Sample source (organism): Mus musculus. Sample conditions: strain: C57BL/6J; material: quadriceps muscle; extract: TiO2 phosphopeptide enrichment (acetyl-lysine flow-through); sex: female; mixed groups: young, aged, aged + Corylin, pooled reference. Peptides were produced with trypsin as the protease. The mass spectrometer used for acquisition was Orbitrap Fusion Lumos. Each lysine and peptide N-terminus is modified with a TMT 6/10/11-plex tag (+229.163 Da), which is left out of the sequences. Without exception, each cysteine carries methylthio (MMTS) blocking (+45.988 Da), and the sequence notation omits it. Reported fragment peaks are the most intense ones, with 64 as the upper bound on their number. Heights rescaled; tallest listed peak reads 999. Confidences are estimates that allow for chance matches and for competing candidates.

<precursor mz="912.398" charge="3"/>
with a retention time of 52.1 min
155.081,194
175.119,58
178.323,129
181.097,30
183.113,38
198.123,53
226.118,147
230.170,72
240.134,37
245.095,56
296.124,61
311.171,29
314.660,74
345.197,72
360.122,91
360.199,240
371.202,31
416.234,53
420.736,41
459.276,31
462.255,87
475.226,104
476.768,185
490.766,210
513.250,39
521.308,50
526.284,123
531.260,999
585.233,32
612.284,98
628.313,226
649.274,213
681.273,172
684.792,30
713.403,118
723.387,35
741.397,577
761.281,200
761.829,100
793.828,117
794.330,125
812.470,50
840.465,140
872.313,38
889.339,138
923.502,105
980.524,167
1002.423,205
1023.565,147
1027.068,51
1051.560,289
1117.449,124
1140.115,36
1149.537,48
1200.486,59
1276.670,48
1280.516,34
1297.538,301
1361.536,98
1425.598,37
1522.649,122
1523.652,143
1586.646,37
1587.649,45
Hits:
- DADPLVT[Phospho]GAPGAPM[Oxidation]DLQCHDANR [0.99]
Modifications: phosphorylation on T7 and oxidation on M14
Protein: Myomesin 2 (Myom2, Q14BI5)
Protein's organism: Mus musculus
Neutral mass: 2734.172 Da
Annotated peaks:
155.081: internal PG
175.119: y(1)+
226.118: internal GAP
230.170: intact tag
245.095: internal PM[Oxidation]
345.197: b(1)+
360.122: internal PM[Oxidation]D
360.199: y(3)+
416.234: b(2)+
475.226: y(4)+
513.250: b(3)-H2O+
531.260: b(3)+
585.233: internal PGAPM[Oxidation]D
612.284: y(5)+
628.313: b(4)+
649.274: y(11)-CH4SO++
681.273: y(11)++
713.403: a(5)+
723.387: b(5)-H2O+
741.397: b(5)+
761.281: y(6)+
761.829: y(14)-CH4SO++
793.828: y(14)++
794.330: y(14)++ iso1
812.470: a(6)+
840.465: b(6)+
872.313: y(7)-NH3+
889.339: y(7)+
923.502: b(7)-H3PO4+
980.524: b(8)-H3PO4+
1002.423: y(8)+
1051.560: b(9)-H3PO4+
1117.449: y(9)+
1149.537: b(9)+
1200.486: y(10)-CH4SO+
1276.670: b(12)-H3PO4+
1297.538: y(11)-CH4SO+
1361.536: y(11)+
1425.598: y(13)-CH4SO+
1522.649: y(14)-CH4SO+
1523.652: y(14)-CH4SO+ iso1
1586.646: y(14)+
1587.649: y(14)+ iso1